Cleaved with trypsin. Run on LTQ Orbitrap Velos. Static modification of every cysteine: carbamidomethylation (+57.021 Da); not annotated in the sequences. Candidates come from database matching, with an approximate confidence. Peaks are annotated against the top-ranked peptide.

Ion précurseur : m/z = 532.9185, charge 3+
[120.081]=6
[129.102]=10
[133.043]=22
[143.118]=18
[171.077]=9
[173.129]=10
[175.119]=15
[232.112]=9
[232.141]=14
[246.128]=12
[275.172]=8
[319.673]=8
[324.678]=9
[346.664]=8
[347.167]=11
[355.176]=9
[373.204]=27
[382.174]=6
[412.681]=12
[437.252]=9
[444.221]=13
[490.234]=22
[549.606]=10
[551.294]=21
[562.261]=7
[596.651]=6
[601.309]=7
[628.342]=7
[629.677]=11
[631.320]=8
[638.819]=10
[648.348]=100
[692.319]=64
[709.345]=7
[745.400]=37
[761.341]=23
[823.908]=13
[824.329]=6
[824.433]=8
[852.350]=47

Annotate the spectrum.
175.119 [y1], 437.252 [y3], 551.294 [y4], 648.348 [y5], 324.678 [y5^2], 745.400 [y6], 373.204 [y6^2], 692.319 [b5], 346.664 [b5^2], 852.350 [b6], 631.320 [y5-NH3], 133.043 [a1], 246.128 [a2], 120.081 [Imm-F]

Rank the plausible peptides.
CLRFDCPPNYVR - confident, 99%

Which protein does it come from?
Fibulin-2 (Fbln2, P37889), residues 1088 to 1099.

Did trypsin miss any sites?
1: after R3.

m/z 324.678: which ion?
m/z 324.678 is assigned as y5^2, that is, the last 5 residues (PNYVR), charge 2+.

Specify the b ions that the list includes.
b5 and b6.